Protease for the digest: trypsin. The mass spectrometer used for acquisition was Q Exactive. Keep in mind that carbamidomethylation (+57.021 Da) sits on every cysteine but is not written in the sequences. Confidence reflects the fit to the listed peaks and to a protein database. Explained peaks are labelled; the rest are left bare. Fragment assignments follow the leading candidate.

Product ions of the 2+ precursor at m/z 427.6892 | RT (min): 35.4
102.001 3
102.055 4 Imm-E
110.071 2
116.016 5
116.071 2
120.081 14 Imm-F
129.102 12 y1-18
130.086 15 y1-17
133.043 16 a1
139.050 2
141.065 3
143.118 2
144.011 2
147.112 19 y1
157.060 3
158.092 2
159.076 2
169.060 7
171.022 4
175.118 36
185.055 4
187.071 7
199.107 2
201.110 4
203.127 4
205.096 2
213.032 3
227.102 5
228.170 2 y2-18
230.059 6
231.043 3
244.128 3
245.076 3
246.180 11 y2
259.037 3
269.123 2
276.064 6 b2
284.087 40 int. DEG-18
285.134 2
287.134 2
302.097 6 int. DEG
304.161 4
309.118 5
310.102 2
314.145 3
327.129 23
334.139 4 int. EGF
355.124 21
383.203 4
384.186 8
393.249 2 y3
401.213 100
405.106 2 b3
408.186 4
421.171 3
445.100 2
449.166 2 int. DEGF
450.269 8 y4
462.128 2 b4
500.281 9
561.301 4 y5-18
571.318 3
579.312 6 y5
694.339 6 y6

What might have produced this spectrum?
CDEGFVK, very high

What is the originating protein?
Sushi domain-containing protein (F6XBQ7), residues 62 to 68 (shared; other genes: 9).

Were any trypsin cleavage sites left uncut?
None.